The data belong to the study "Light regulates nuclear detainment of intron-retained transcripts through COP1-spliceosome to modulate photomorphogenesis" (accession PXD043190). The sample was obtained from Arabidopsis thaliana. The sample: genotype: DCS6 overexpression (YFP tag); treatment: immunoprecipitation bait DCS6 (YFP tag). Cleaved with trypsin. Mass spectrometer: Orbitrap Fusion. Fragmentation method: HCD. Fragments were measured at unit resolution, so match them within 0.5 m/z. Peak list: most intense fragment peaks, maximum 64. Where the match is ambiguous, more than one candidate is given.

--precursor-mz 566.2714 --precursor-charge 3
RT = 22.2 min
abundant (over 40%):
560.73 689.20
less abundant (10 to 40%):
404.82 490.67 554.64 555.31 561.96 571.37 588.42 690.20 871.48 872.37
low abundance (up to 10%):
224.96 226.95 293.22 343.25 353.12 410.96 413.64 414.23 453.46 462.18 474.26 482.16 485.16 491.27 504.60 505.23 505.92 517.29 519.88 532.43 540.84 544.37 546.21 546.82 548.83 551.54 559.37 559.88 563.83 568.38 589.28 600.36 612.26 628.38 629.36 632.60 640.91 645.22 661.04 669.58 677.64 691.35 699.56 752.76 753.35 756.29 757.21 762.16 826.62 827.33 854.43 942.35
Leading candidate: RADVEGQDHTNGIER
P(correct): 0.99
Alternatives: none close
Cleavages seen: 9 of 14; Specificity: one end was not made by the enzyme
Fragment assignments: y4 474.26, y5 588.42, y6 689.20, y7 826.62, y10++ 563.83, y13+++ 490.67, b3 343.25, b5 571.37, b7 756.29, b8 871.48, b9++ 504.60, b12++ 640.91, y7-H2O++ 404.82, b10-H2O++ 546.21, b6 or y11++ 628.38, precursor-H2O+++ 560.73, y5 iso1 589.28, y6 iso1 690.20, b7 iso1 757.21, b8 iso1 872.37